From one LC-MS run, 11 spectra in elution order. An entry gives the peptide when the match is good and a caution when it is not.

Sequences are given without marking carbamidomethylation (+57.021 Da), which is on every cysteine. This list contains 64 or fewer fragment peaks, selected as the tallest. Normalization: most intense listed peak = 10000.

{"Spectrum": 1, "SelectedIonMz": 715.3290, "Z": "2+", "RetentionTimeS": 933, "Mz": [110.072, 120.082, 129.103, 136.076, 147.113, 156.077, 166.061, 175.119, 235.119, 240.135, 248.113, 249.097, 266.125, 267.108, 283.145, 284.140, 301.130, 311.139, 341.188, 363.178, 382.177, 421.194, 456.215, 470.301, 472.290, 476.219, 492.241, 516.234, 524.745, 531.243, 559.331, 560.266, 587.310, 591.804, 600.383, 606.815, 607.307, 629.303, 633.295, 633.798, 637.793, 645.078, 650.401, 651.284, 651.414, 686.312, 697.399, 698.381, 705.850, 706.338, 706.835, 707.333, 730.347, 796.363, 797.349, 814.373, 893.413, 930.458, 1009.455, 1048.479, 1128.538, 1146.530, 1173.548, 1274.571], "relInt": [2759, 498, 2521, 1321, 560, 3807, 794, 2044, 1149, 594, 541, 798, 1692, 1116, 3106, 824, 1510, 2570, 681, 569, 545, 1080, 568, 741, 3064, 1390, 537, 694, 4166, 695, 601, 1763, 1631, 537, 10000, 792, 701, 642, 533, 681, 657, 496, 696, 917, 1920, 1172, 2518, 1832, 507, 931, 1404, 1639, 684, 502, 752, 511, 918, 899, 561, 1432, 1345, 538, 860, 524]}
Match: no reliable match

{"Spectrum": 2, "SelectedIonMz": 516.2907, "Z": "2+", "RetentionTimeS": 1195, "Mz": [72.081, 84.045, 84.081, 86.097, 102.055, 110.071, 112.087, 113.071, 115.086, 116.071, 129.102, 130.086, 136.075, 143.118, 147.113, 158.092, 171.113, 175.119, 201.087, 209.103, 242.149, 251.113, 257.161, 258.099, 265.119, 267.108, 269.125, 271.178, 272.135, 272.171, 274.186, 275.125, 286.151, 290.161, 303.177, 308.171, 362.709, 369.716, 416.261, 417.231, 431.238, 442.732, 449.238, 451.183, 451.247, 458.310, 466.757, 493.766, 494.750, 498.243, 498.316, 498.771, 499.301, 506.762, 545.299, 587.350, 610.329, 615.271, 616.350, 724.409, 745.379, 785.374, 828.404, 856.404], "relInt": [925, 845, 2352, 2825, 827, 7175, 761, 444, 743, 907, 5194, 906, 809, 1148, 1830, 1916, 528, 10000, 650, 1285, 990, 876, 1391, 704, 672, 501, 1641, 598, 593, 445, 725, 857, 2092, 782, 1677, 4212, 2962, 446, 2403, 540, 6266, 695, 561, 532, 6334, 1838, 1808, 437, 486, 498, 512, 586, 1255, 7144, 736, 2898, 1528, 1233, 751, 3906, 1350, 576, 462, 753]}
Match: VAHHEGLIR 0.95
Identified fragments:
ion	m/z
Imm-V	72.081
Imm-E-H2O	84.045
Imm-L/I	86.097
Imm-E	102.055
Imm-H	110.071
Imm-R-NH3	112.087
a2	143.118
y1-NH3	158.092
b2	171.113
y1	175.119
int(AH)	209.103
int(HE)	267.108
y2-NH3	271.178
int(HH)	275.125
b3-H2O	290.161
b3	308.171
y6++	362.709
y7++	431.238
y4	458.310
y8++	466.757
y5	587.350
y6	724.409

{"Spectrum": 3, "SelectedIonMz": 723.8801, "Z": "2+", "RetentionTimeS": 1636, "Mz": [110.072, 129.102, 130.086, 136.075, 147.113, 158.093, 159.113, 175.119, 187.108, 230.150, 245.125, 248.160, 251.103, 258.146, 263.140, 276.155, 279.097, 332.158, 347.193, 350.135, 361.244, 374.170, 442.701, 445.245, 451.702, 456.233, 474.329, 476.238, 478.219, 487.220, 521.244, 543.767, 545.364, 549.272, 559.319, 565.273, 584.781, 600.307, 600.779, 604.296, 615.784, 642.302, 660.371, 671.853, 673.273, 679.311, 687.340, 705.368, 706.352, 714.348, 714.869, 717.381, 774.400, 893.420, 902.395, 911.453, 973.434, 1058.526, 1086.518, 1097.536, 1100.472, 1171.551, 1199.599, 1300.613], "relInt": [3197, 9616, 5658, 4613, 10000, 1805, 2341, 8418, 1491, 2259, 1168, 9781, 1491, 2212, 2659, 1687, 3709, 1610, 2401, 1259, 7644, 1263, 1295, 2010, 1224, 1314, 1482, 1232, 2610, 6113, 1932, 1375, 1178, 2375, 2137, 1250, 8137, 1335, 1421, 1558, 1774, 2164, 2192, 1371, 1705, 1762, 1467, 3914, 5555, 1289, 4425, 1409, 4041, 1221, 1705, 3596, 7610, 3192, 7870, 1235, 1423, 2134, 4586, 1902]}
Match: GERDSQTQAILTK 0.80
Identified fragments:
ion	m/z
y1-H2O	129.102
y1-NH3	130.086
y1	147.113
y2-H2O	230.150
y2	248.160
y3	361.244
b8-H2O++	442.701
b8++	451.702
y4	474.329
b9-H2O++	478.219
b9++	487.220
b10++	543.767
y5	545.364
b11++	600.307
precursor-H2O++	714.869
b8	902.395
b9	973.434
a10	1058.526
b10	1086.518
b11	1199.599

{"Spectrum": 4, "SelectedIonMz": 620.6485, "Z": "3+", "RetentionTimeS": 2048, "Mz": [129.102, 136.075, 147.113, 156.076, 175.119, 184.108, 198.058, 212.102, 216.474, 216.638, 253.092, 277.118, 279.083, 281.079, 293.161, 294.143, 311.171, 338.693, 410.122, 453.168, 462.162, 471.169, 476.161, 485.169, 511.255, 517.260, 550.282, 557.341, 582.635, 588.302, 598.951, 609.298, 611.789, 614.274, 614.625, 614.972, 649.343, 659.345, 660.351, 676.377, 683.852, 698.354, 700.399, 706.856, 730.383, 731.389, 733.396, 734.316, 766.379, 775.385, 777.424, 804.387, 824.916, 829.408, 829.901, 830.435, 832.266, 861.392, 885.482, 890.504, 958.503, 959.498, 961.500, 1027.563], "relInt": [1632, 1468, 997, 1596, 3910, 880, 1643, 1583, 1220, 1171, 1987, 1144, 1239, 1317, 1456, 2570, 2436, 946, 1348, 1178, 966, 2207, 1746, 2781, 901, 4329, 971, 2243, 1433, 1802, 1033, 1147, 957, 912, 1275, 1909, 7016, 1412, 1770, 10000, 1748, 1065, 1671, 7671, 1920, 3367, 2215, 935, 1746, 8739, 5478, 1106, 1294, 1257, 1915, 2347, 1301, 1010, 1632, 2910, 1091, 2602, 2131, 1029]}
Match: not identified

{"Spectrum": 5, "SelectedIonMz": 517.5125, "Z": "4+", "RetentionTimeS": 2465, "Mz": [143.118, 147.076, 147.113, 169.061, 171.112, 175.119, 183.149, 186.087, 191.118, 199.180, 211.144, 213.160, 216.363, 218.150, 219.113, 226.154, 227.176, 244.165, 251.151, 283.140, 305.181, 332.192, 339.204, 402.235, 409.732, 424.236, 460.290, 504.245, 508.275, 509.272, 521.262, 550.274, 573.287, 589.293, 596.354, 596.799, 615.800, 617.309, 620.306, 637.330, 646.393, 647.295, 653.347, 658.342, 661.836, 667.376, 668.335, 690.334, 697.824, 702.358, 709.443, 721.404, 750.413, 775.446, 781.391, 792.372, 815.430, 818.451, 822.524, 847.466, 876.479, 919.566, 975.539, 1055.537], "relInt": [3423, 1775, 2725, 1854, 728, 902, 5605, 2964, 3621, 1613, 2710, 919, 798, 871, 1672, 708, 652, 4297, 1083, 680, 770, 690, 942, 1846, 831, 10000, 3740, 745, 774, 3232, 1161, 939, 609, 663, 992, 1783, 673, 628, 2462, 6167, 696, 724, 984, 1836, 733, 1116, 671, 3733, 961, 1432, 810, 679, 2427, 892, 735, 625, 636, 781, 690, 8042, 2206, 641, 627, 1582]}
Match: no peptide assigned
A peptide near this m/z would explain some peaks: ANPIQGFSAK, 2+, precursor 516.78. Ions: y1 147.113, b2 186.087, y2 218.150, b3 283.140, y3 305.181, y5 509.272, y6 637.330, y7 750.413, y8 847.466

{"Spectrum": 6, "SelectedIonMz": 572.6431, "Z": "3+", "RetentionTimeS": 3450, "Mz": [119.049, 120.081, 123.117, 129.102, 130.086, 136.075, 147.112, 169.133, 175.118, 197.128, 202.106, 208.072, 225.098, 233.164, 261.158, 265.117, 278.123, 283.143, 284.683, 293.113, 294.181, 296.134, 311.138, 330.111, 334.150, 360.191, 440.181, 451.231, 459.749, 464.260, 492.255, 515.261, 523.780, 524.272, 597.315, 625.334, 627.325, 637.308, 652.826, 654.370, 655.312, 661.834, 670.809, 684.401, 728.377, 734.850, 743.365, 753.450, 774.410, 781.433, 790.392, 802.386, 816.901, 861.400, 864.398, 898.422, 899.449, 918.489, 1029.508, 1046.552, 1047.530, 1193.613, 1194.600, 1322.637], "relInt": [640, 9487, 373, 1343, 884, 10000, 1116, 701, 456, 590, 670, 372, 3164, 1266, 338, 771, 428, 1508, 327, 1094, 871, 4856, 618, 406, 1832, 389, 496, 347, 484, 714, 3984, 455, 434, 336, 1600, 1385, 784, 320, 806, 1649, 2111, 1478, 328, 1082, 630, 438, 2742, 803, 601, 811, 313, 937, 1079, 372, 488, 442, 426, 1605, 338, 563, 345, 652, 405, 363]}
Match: unknown

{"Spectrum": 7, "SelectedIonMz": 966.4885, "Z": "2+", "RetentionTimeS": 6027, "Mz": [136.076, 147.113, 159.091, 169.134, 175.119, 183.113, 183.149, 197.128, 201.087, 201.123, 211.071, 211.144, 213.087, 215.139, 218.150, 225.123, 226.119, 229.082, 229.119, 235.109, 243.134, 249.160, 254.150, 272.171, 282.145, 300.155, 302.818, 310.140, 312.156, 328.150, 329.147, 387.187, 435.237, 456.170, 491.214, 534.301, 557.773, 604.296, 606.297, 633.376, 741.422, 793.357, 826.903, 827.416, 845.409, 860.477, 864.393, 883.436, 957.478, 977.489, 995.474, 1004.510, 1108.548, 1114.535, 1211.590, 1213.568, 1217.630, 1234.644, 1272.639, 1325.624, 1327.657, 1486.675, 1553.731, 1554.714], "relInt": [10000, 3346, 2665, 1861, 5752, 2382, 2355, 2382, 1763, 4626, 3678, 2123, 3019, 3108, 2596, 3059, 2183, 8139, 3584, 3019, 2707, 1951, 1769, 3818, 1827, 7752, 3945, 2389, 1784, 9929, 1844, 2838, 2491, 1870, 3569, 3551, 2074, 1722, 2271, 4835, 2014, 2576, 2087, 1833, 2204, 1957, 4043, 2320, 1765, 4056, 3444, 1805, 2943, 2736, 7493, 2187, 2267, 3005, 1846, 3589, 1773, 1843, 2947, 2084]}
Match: not identified

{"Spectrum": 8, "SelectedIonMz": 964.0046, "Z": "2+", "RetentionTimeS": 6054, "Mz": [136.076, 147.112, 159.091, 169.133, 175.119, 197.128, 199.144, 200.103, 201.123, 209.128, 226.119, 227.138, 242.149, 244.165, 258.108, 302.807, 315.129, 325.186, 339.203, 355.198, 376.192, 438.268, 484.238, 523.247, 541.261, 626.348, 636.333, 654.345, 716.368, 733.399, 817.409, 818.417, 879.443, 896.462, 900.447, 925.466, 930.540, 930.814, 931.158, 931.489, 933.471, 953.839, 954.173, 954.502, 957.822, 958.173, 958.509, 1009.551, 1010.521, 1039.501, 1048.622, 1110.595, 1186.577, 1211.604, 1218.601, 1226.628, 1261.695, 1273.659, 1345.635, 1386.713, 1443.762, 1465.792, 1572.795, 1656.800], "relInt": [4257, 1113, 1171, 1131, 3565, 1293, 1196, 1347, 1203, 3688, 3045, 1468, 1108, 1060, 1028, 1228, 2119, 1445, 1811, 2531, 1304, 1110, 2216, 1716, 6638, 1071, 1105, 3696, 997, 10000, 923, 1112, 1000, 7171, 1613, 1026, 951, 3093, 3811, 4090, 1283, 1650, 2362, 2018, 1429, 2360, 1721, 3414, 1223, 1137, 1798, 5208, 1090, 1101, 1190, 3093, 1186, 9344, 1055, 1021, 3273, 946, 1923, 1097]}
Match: no reliable match

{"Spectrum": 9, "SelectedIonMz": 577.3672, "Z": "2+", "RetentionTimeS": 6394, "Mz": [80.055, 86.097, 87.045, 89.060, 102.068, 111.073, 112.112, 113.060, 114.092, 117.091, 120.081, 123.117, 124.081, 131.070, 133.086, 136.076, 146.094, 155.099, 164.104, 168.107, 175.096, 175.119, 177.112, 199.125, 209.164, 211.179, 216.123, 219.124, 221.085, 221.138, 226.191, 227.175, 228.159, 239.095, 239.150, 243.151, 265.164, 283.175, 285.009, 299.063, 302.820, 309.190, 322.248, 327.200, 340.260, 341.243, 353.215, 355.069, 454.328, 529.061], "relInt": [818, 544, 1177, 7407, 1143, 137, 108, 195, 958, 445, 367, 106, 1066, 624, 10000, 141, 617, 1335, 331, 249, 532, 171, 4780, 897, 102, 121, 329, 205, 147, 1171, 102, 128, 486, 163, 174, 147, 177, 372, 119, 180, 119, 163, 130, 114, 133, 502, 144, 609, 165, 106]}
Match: not identified

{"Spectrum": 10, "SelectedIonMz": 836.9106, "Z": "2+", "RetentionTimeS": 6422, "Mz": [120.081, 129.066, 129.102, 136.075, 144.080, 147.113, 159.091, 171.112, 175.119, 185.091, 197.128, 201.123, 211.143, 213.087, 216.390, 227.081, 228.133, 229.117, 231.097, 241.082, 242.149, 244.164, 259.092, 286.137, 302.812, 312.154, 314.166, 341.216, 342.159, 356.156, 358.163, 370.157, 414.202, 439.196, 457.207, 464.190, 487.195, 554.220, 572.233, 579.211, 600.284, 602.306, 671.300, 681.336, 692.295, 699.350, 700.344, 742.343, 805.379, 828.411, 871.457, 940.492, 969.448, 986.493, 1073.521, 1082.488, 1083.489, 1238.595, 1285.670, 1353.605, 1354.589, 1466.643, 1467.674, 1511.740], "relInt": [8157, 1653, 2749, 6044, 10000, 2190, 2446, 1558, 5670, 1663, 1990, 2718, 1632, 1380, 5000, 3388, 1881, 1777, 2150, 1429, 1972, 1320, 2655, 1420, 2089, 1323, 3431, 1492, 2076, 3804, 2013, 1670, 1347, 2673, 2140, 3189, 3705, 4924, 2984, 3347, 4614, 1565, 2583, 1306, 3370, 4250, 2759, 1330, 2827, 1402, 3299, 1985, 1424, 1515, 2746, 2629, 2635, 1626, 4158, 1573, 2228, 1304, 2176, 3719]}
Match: no peptide assigned

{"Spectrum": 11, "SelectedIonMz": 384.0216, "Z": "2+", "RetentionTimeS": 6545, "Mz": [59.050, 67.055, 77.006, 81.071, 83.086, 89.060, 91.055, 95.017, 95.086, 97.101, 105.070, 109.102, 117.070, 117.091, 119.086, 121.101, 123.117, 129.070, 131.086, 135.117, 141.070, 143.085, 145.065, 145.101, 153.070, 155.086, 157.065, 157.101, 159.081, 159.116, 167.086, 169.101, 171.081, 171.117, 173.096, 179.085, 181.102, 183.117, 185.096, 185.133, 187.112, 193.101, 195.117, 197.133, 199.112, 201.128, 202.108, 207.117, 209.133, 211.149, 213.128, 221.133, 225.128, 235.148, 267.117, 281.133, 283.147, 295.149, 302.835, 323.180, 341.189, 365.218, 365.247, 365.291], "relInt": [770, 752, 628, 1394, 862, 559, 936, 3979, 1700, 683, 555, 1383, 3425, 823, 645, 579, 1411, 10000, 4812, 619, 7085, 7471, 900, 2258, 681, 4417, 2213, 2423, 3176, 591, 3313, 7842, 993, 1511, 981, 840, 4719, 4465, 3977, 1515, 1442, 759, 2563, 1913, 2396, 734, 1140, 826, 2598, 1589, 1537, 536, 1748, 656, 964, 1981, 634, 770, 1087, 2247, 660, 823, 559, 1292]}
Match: no confident match

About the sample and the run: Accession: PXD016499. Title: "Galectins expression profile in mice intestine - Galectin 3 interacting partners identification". The specimen is from Mus musculus. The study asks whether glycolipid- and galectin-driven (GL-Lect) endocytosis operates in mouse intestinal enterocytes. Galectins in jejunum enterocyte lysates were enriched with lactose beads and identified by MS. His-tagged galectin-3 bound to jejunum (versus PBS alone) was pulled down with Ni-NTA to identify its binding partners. Sample details: strain: C57BL/6; material: jejunum enterocytes. The enzyme used for digestion was trypsin. Note that fragmentation was by HCD.